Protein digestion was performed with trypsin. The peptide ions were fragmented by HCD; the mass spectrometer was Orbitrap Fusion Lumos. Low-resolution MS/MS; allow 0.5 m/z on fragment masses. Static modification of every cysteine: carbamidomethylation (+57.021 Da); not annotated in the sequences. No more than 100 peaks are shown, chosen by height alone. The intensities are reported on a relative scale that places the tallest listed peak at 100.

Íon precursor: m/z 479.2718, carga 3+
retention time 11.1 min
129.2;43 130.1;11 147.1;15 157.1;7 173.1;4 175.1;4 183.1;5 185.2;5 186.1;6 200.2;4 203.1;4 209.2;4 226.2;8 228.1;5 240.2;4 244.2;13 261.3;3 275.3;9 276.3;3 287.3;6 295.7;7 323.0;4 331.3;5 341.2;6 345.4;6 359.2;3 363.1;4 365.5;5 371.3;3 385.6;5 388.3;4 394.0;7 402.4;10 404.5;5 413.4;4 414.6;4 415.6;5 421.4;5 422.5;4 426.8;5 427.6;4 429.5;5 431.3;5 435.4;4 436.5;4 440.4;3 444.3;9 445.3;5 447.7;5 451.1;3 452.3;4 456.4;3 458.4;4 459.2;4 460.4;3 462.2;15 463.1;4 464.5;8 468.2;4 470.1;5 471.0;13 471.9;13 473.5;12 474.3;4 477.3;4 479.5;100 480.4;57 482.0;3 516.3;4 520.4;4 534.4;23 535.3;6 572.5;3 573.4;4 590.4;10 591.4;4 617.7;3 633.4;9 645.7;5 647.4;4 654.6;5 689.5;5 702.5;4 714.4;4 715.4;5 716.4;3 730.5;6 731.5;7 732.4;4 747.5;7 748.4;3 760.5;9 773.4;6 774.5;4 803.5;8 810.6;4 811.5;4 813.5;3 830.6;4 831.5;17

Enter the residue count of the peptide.
Residue count: 13.

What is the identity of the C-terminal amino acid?
Lysine, K.

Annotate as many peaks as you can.
ion	m/z
y1	147.1
y2	275.3
y4	477.3
y5	534.4
y6	633.4
y7	747.5
y12++	654.6
b2	226.2
b5	590.4
b6	689.5
b6++	345.4
b7	803.5
b7++	402.4
y1-H2O	129.2
y5-H2O	516.3
b2-NH3	209.2
b5-NH3	573.4
y7-H2O+++ or y7-NH3+++	244.2
y5 isotope	535.3
b5 isotope	591.4
y7 isotope	748.4

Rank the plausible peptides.
KPHVQVNVGSDKK [confident, 99%]